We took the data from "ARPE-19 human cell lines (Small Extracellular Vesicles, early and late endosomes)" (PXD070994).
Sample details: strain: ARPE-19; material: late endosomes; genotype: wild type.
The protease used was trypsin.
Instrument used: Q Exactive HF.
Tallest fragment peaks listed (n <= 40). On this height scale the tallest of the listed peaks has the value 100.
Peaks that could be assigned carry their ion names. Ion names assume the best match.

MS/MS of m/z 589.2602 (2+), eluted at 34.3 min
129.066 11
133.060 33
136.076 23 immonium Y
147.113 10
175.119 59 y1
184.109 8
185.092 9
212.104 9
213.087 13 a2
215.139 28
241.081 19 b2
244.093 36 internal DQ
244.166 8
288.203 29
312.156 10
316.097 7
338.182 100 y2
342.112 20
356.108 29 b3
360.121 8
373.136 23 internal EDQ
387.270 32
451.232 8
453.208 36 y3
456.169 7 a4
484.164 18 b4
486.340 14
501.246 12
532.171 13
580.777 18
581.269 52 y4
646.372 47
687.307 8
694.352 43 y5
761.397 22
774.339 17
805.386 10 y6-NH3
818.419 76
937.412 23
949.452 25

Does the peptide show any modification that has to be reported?
Modified: yes (cyclisation to pyroglutamate on the N-terminus).

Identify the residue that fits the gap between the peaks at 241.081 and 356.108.
The observed gap, 115.027, agrees with the residue mass of aspartate (D), 115.027.

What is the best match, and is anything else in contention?
[-17.0265]-QEDQLQDYR
Probability correct: 99%
Other possibilities: none found
Likely interfering peptide: QTMGDC[+57.0215]VVLR, charge 2, m/z 589.79; its peaks: y2 (288.203), y3 (387.270), y4 (486.340), y5 (646.372), y6 (761.397), y7 (818.419), y8 (949.452)